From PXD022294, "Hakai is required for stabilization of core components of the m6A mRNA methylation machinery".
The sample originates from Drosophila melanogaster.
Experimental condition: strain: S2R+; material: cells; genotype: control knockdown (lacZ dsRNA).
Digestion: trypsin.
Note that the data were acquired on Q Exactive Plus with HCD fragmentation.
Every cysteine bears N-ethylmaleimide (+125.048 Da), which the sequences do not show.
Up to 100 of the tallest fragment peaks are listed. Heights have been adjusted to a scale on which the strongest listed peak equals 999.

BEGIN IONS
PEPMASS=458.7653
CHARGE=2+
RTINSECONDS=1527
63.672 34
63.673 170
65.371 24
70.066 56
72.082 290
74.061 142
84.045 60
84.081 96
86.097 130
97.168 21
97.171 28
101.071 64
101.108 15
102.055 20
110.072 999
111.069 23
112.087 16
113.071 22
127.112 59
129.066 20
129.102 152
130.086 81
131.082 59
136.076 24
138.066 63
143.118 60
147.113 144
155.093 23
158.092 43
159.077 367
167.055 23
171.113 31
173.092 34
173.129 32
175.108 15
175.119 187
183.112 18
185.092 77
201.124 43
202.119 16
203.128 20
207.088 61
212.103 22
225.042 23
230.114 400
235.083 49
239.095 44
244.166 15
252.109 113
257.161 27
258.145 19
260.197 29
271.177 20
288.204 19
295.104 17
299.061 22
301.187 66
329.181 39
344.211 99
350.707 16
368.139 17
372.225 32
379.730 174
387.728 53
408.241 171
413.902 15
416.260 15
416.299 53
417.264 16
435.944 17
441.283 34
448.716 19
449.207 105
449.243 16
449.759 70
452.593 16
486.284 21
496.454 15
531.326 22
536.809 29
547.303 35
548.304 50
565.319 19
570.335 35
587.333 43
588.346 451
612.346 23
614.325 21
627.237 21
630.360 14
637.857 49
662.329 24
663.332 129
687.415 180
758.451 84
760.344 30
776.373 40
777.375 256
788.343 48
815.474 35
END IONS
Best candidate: TGAVGDRLK (confident, 99%)
Molecular formula: C38H69N13O13
Explained intensity: 49%
Bond coverage: 8 of 8
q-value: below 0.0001
Observed mass: 915.516 Da
Identified fragments: 588.346 (y5) | 230.114 (b3) | 159.077 (b2) | 72.082 (imm V) | 687.415 (y6) | 379.730 (y7++) | 408.241 (y8++) | 129.102 (y1-H2O) | 147.113 (y1) | 74.061 (a1) | 86.097 (imm L/I) | 344.211 (y6++) | 84.081 (imm K-NH3) | 758.451 (y7) | 130.086 (y1-NH3) | 449.759 (parent-H2O++) | 301.187 (a4) | 101.071 (int GA-CO) | 143.118 (int AV-CO) | 131.082 (a2) | 416.299 (y3) | 329.181 (b4) | 815.474 (y8) | 570.335 (y5-H2O) | 171.113 (int AV) | 260.197 (y2) | 257.161 (y4-H2O++) | 212.103 (b3-H2O) | 531.326 (y4) | 129.066 (int GA) | 202.119 (a3) | 112.087 (imm R-NH3) | 101.108 (imm K)
Looks chimeric with: HNDMQIR, charge 2, m/z 457.22; its peaks: 175.119 (y1) | 252.109 (b2) | 288.204 (y2) | 416.260 (y3) | 547.303 (y4) | 662.329 (y5) | 776.373 (y6)